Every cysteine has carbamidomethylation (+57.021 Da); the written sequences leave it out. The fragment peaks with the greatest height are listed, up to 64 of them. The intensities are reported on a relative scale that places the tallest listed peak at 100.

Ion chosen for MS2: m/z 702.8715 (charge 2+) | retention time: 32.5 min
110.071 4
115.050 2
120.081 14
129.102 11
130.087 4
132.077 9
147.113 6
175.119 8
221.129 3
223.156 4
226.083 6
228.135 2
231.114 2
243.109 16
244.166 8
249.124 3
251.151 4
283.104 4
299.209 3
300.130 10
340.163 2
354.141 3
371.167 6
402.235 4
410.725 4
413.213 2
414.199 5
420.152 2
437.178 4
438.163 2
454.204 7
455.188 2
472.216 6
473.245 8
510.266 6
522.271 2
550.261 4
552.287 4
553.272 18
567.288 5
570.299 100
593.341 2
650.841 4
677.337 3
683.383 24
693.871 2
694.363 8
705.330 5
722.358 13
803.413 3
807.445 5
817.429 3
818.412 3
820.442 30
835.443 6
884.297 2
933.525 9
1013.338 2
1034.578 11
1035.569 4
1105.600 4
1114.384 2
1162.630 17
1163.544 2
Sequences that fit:
  NQGATIHLPPSNR (firm)
Mods: none | Molecular formula: C59H97N21O19 | Monoisotopic mass: 1403.7270 Da | Error: +1.1 ppm | Bond coverage: 9 of 12 | Protein: Cytoplasmic FMR1-interacting protein 1 (CYFIP1, Q7L576) | Position in protein: 733-745 | Protein's organism: Homo sapiens
Fragment matches:
mz,ion
570.299,y5
820.442,y7
683.383,y6
553.272,y5-NH3
1162.630,y11
243.109,b2
722.358,b7
1034.578,y9
300.130,b3
933.525,y8
473.245,y4
175.119,y1
694.363,precursor-NH3^2
454.204,b5-H2O
835.443,b8
226.083,b2-NH3
371.167,b4
472.216,b5
567.288,b6-H2O
807.445,a8
705.330,b7-NH3
251.151,IH internal
410.725,y7^2
1105.600,y10
552.287,y5-H2O
283.104,b3-NH3
110.071,imm(H)
223.156,IH-CO internal
354.141,b4-NH3
818.412,b8-NH3
817.429,b8-H2O
803.413,y7-NH3
455.188,b5-NH3
693.871,precursor-H2O^2

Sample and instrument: The sample analysed here came from Homo sapiens. Sample conditions: clinical group: histologically normal; time: adult; material: testis; extract: basic reversed-phase peptide fractionation; method: basic reversed-phase fractionation, LTQ Orbitrap Elite; fraction: 03. Enzymatic digestion was performed using trypsin. Tandem mass spectra were obtained by HCD.